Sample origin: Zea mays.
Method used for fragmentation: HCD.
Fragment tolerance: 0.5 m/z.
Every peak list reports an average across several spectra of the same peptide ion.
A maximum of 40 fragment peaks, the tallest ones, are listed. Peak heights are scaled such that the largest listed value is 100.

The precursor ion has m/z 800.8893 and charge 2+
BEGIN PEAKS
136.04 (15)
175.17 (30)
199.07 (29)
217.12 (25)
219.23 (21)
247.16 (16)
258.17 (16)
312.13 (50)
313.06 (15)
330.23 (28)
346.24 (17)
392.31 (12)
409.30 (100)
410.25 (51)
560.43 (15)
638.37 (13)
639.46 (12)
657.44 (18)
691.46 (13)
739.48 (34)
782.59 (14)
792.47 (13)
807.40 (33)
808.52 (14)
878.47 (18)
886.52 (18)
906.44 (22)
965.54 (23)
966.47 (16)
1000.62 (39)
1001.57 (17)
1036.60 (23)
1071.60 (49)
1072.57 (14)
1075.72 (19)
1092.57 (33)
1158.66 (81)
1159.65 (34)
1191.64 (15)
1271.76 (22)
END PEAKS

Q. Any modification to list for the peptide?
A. The answer is no.

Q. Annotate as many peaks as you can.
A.
y_3+ 409.30
y_10+ 1158.66
y_2+ 312.13
y_9+ 1071.60
y_8+ 1000.62
y_10+ M+1 1159.65
y_6+ 739.48
y_1+ 175.17
b_2-H2O+ 199.07
b_3+ 330.23
b_2+ 217.12
y_11+ 1271.76
y_7+ 886.52
y_8+ M+1 1001.57
y_9+ M+1 1072.57
y_5+ 638.37
y_3-NH3+ 392.31

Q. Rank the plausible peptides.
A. ESLLSANFTNDPHR, very strong

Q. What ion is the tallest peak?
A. m/z 409.30 is assigned as y_3+, that is, the last 3 residues (PHR), charge 1+.

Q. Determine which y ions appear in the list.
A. y1, y2, y3, y5, y6, y7, y8, y9, y10 and y11.

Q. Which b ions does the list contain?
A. b2 and b3.

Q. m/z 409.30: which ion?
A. That peak, m/z 409.30, is y_3+: the last 3 residues (PHR), charge 1+.